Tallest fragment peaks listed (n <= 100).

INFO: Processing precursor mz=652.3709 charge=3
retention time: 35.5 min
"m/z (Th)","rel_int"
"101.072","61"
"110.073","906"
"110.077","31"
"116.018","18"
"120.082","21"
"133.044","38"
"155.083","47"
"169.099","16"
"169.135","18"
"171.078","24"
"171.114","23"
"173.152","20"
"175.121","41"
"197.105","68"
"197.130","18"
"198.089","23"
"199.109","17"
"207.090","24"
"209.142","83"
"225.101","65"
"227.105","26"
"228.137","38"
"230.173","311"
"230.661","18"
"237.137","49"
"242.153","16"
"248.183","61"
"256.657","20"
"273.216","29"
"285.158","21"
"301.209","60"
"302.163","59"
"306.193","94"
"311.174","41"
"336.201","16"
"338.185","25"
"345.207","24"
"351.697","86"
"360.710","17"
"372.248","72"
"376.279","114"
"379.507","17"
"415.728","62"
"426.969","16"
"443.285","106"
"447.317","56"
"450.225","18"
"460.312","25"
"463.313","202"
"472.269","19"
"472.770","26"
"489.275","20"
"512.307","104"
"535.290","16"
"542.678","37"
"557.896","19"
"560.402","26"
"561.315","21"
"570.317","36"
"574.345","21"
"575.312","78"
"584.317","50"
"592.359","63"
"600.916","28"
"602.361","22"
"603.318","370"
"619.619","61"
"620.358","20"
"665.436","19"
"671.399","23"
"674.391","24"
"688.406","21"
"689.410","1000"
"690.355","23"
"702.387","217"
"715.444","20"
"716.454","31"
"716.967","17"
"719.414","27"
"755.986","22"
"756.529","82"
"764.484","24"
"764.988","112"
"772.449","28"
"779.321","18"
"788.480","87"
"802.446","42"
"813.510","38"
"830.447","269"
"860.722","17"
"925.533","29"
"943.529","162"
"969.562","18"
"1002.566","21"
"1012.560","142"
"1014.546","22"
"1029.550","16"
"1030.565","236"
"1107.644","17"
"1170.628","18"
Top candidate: (tmt)-AAAC(cam)VQLSHVPESK(tmt)
Match confidence: 99%
Error: +10.1 ppm
Explained intensity: 71%
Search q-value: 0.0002
From protein: AHNAK nucleoprotein 2 (Ahnak2, A0A7N9VR94)
Observed mass: 1954.091 Da
Order taken from the database: none
What each peak is: 101.072: immonium Q | 110.073: immonium H | 133.044: immonium C(cam) | 169.135: internal-VP-28 | 197.105: internal-SH-28 | 197.130: internal-VP | 199.109: internal-PE-28 | 207.090: internal-SH-18 | 209.142: internal-HV-28 | 225.101: internal-SH | 227.105: internal-PE | 228.137: internal-VQ | 230.173: intact tag | 237.137: internal-HV | 242.153: internal-QL | 273.216: a1 | 301.209: b1 | 336.201: y4-18^2 | 338.185: internal-LSH | 345.207: y4^2 | 372.248: b2 | 376.279: y1 | 443.285: b3 | 463.313: y2 | 574.345: y3-18 | 575.312: b9-18^2 | 584.317: b9^2 | 592.359: y3 | 603.318: b4 | 671.399: y4-18 | 674.391: a5 | 689.410: y4 | 702.387: b5 | 788.480: y5 | 802.446: a6 | 830.447: b6 | 925.533: y6 | 943.529: b7 | 1002.566: a8 | 1030.565: b8 | 1107.644: y8-18

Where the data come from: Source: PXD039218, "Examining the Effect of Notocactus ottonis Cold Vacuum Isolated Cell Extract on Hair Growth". Sample conditions: organism: Mus musculus; material: skin; treatment: vehicle (propylene glycol, ethanol, water); time: 1 week; fraction: 4. The enzyme used for digestion was trypsin. Instrument used: Q Exactive. Fragmentation used: HCD.